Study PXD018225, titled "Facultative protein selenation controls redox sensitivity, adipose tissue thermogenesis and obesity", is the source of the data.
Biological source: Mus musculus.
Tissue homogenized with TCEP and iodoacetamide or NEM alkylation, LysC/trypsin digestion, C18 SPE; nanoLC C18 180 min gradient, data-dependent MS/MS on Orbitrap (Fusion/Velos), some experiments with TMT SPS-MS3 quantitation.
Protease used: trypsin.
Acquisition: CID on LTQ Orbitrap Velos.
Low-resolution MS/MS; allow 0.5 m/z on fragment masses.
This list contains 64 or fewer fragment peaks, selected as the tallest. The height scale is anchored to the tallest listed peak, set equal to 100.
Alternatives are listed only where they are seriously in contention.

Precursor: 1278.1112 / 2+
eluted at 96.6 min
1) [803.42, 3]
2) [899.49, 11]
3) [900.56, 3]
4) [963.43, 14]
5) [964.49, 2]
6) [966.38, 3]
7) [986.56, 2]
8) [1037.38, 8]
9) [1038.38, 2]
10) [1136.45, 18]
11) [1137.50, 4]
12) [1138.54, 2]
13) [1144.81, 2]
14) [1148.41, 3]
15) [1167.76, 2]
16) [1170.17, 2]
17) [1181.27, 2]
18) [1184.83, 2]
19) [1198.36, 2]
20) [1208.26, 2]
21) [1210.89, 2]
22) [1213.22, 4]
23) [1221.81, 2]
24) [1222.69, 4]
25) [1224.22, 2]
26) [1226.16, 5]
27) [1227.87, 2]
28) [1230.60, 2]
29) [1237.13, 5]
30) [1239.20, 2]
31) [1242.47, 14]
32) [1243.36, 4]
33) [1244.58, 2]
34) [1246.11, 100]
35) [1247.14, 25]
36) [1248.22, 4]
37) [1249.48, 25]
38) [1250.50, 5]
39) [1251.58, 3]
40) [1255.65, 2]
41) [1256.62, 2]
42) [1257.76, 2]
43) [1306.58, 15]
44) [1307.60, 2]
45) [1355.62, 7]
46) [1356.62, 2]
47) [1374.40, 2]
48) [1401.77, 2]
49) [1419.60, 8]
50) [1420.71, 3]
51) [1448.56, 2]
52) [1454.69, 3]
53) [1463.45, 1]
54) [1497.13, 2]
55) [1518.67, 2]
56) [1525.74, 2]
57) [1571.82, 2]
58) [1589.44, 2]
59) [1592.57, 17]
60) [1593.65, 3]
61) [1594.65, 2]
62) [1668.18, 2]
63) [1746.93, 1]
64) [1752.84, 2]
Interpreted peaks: {"b4": 803.42, "y9": 963.43, "y9 iso1": 964.49, "b5": 966.38, "b6": 1037.38, "b6 iso1": 1038.38, "b7": 1136.45, "b7 iso1": 1137.50, "b8": 1249.48, "b8 iso1": 1250.50, "y12": 1306.58, "y12 iso1": 1307.60, "y13": 1419.60, "y13 iso1": 1420.71, "y14": 1518.67, "y15-H2O": 1571.82, "b11": 1592.57, "b11 iso1": 1593.65, "y16": 1752.84}
Peptide: [TMT6plex]-DC[Nethylmaleimide]TEYAVLPMDGATLAEVM[Oxidation]R
Probability: 0.85
Modified residues: a TMT 6/10/11-plex tag on the N-terminus, N-ethylmaleimide on C2 and oxidation on M19
Calculated monoisotopic mass: 2554.1956 Da
Error: +4.8 ppm
Cleavages seen: 6 of 19
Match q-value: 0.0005
Protein: Clustered mitochondria protein homolog (Cluh, Q5SW19)
Protein positions: 763-782
Species: Mus musculus
Order not shown by the fragments: D1-E4, P9-D11, G12-R20